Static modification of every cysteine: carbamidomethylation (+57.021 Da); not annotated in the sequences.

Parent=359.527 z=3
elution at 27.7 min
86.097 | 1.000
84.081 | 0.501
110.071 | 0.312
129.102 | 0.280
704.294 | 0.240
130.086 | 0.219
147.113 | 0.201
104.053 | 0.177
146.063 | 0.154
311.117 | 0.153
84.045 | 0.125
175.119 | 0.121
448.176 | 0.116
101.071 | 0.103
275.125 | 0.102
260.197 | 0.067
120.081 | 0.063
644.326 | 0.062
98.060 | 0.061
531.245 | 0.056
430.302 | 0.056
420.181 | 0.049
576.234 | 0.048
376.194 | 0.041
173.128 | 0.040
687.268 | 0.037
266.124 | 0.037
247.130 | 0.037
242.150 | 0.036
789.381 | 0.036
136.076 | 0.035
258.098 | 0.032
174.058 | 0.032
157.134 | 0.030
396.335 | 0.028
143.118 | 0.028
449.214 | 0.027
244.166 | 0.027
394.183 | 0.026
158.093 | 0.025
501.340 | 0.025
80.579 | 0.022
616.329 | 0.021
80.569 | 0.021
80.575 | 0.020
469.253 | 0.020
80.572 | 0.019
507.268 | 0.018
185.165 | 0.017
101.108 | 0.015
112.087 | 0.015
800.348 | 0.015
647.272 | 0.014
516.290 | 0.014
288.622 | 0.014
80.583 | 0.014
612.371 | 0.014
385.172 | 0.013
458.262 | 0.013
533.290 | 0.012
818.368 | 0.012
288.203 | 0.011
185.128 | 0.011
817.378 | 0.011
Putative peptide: (+42.01)-MHHQAGLIK (firm)
PTMs: acetylation on the N-terminus
Chemical formula: C47H77N15O12S
Theoretical neutral mass: 1075.5597 Da
Matched intensity: 82%
Measured neutral mass: 1075.559 Da
Residues the ladder does not order: none
Identified fragments:
immonium Q-17 84.045
immonium K-17 84.081
immonium L/I 86.097
immonium Q 101.071
immonium K 101.108
immonium M 104.053
immonium H 110.071
y1-18 129.102
y1-17 130.086
a1 146.063
y1 147.113
b1 174.058
internal AGL 242.150
internal HH-28 247.130
y2 260.197
internal HQ 266.124
internal HH 275.125
b4^2 288.622
b2 311.117
internal HQAG 394.183
a3 420.181
y4 430.302
b3 448.176
y5 501.340
b4 576.234
y6-17 612.371
b5 647.272
b6-17 687.268
b6 704.294
a7 789.381
b7-17 800.348
b7 817.378

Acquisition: The specimen is from Schistosoma mansoni. Sample conditions: material: esophageal fragment; time: adult, 45 days after mouse infection. Digested with trypsin.